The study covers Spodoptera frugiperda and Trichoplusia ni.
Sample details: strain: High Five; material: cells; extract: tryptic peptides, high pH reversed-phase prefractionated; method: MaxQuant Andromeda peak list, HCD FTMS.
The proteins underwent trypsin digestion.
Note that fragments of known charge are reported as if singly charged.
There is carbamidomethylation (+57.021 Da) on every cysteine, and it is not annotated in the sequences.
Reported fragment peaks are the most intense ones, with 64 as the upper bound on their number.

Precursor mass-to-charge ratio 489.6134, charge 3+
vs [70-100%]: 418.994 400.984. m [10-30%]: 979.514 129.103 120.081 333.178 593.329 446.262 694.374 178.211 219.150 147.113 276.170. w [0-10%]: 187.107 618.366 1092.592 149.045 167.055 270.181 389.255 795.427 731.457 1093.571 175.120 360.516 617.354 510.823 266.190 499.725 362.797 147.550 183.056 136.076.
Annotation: 147.113 is y1 +K | 333.178 is y3 +GE | 446.262 is y4 +I | 593.329 is y5 +F | 694.374 is y6 +T | 795.427 is y7 +T | 979.514 is y9 +PS | 1092.592 is y10 +L | 129.103 is y1-H2O | 219.150 is a2 | 389.255 is int. FKL | 120.081 is imm F
Proposed sequence: VFKLPSTTFIGEK - 0.99
Formula: C70H111N15O19 | Precursor mass error: +0.2 ppm | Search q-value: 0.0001 | Precursor neutral mass: 1465.818 Da | Order not fixed by the main ion series: V1-K3, P5-S6, G11-E12